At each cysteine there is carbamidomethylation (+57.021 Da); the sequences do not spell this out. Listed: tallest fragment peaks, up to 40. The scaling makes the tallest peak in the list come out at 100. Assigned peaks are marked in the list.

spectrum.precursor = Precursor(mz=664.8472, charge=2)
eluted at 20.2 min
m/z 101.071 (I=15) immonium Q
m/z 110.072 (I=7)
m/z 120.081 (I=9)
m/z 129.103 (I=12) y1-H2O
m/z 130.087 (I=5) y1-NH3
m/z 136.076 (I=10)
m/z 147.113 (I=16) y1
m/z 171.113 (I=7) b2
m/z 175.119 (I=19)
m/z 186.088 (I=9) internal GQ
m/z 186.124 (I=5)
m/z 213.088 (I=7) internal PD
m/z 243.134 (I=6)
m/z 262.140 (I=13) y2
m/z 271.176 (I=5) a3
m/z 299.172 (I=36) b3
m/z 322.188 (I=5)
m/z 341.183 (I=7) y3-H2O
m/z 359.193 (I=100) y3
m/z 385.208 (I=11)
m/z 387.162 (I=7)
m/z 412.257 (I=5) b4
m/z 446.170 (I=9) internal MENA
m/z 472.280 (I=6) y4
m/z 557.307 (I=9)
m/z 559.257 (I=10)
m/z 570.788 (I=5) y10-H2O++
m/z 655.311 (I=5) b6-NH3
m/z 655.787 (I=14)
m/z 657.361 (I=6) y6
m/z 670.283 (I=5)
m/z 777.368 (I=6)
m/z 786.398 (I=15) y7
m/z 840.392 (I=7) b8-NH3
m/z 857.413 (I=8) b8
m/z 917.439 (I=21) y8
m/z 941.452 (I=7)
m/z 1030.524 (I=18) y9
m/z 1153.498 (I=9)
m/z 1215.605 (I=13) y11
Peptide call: IGQLMENAIPDK
Probability correct: 99%
Not ruled out: none
Elemental formula: C57H97N15O19S | Calculated monoisotopic mass: 1327.6806 Da | Matched intensity: 72% | Cleavages seen: 10 of 11 | Source protein: Ubiquinol--cytochrome c reductase, cytochrome c1 (VC_0575, Q9KUE6) | Residues: 86-97 | Protein's organism: Vibrio cholerae

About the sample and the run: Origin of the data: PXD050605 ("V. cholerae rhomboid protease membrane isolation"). Biological source: Vibrio cholerae O1 biovar El Tor str. N16961. Recorded for this sample: strain: N16961; material: membrane fraction; fraction: gel band 10. The proteins had been digested by trypsin. Instrument for these spectra: Orbitrap Fusion Lumos.